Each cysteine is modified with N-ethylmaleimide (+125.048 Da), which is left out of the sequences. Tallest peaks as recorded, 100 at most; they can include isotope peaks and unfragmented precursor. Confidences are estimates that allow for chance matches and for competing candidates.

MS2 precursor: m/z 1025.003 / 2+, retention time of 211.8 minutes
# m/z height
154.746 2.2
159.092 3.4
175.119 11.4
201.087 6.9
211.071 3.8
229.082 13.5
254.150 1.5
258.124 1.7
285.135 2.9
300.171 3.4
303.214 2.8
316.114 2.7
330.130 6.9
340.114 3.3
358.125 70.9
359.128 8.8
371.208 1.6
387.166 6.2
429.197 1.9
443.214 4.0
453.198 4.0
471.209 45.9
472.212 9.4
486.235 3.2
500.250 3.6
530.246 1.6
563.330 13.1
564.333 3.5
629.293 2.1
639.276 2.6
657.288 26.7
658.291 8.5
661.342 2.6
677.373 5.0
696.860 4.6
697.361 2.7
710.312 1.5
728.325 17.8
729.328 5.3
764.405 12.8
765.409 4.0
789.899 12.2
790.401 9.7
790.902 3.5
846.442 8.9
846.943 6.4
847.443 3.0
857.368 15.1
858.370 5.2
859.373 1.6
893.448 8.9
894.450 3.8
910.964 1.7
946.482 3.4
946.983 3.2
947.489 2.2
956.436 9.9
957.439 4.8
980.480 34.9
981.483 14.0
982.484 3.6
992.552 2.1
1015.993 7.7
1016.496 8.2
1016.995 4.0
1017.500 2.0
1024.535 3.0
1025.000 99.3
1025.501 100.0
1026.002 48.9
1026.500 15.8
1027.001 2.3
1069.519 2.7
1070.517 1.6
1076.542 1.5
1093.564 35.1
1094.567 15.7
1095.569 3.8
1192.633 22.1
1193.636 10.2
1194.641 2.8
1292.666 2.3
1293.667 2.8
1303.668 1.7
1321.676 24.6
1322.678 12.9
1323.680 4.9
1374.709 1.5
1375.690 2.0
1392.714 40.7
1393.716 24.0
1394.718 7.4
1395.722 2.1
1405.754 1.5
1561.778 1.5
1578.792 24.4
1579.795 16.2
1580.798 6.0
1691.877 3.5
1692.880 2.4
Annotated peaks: 175.119 y1+ +R, 303.214 y2+ +K, 563.330 y4+ +PY, 677.373 y5+ +N, 764.405 y6+ +S, 893.448 y7+ +E, 980.480 y8+ +S, 1093.564 y9+ +L, 1192.633 y10+ +V, 1321.676 y11+ +E, 661.342 y11++, 1392.714 y12+ +A, 696.860 y12++, 1578.792 y13+ +W, 789.899 y13++, 1691.877 y14+ +L, 846.442 y14++, 910.964 y15++ +E, 946.482 y16++ +A, 229.082 b2+ +[Acetyl]-DA, 358.125 b3+ +E, 471.209 b4+ +L, 657.288 b5+ +W, 728.325 b6+ +A, 857.368 b7+ +E, 956.436 b8+ +V, 1069.519 b9+ +L, 1076.542 y9-NH3+, 1303.668 y11-H2O+, 1374.709 y12-H2O+, 1375.690 y12-NH3+, 1561.778 y13-NH3+, 211.071 b2-H2O+, 340.114 b3-H2O+, 453.198 b4-H2O+, 639.276 b5-H2O+, 710.312 b6-H2O+, 201.087 a2+, 330.130 a3+, 443.214 a4+, 629.293 a5+, 1015.993 precursor-H2O++, 1025.000 precursor++, 258.124 internal WA, 300.171 internal LW, 371.208 internal LWA, 387.166 internal WAE, 486.235 internal WAEV, 500.250 internal AELW, 159.092 Imm-W, 359.128 b3+ M+1, 472.212 b4+ M+1, 564.333 y4+ M+1, 658.291 b5+ M+1, 697.361 y12++ M+1, 729.328 b6+ M+1, 765.409 y6+ M+1, 790.401 y13++ M+1, 790.902 y13++ M+2, 846.943 y14++ M+1, 847.443 y14++ M+2, 858.370 b7+ M+1, 859.373 b7+ M+2, 894.450 y7+ M+1, 946.983 y16++ M+1, 947.489 y16++ M+2, 957.439 b8+ M+1, 981.483 y8+ M+1, 982.484 y8+ M+2, 1016.496 precursor-H2O++ M+1, 1016.995 precursor-H2O++ M+2, 1017.500 precursor-H2O++ M+3, 1025.501 precursor++ M+1, 1026.002 precursor++ M+2, 1026.500 precursor++ M+3, 1070.517 b9+ M+1, 1094.567 y9+ M+1, 1095.569 y9+ M+2, 1193.636 y10+ M+1, 1194.641 y10+ M+2, 1322.678 y11+ M+1, 1323.680 y11+ M+2, 1393.716 y12+ M+1, 1394.718 y12+ M+2, 1395.722 y12+ M+3, 1579.795 y13+ M+1, 1580.798 y13+ M+2, 1692.880 y14+ M+1
Sequence: [Acetyl]-DAELWAEVLSESNPYKR (prob. 0.90)
Modified residues: acetylation on the N-terminus | Calculated mass: 2047.9851 Da | Matched intensity: 97% | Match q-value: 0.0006 | Source protein: Clathrin heavy chain (Chc, P29742) | Location: 953-969 | Taxon: Drosophila melanogaster

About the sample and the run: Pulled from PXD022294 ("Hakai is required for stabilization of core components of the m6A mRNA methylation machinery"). The sample was sourced from Drosophila melanogaster. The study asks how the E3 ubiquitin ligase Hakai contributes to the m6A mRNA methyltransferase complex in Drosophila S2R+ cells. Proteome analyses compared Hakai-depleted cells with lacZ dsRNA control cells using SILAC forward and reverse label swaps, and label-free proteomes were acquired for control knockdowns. The proteins were cleaved with trypsin. Measured on Q Exactive Plus (HCD).